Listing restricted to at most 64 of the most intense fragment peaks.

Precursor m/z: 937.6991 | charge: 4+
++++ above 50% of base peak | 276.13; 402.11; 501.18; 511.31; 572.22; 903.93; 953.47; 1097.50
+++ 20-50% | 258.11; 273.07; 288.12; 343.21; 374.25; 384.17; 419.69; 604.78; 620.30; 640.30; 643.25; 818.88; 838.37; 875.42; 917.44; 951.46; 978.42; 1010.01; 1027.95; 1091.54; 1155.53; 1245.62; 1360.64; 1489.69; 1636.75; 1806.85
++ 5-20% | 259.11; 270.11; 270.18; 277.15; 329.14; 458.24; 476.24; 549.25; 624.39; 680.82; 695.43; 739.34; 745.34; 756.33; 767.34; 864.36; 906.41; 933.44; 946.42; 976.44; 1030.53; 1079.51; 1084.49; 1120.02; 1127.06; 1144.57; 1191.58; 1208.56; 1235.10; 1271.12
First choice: FQSSAVM[Oxidation]ALQEASEAYLVGLFEDTNLC[Cysteinyl]AIHAKR 90%
Precursor error: -1.9 ppm
Bond coverage: 26 of 32
Precursor neutral mass: 3746.767 Da
Order not fixed by the main ion series: F1-Q2, S3-V6, A31-R33
Fragment ions: y15++ at 903.93, y16++ at 953.47, y4+ at 511.31, b2+ at 276.13, y13++ at 818.88, y7+ at 917.44, y10+ at 1245.62, y15+ at 1806.85, y17++ at 1010.01, y13+ at 1636.75, b9+ at 951.46, y12+ at 1489.69, internal-QE at 258.11, y3+ at 374.25, b8+ at 838.37, y11+ at 1360.64, b6+ at 620.30, y14++ at 875.42, y18++ at 1091.54, internal-EAS at 288.12, y9+ at 1144.57, y19++ at 1127.06, y12++ at 745.34, internal-QEA at 329.14, b7+ at 767.34, y6+ at 695.43, y5+ at 624.39, b2-NH3+ at 259.11, b10+ at 1079.51, y21++ at 1235.10, y11++ at 680.82, internal-LVG at 270.18, parent-NH3++++ at 933.44, y8+ at 1030.53, internal-EAS-H2O at 270.11, y20++ at 1191.58, b11+ at 1208.56, internal-YL at 277.15

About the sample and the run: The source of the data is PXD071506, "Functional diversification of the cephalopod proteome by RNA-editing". Organisms in this study: Homo sapiens and Doryteuthis pealeii. Digestion was done with trypsin. The peptide ions were fragmented by HCD; the mass spectrometer was Orbitrap Exploris 480.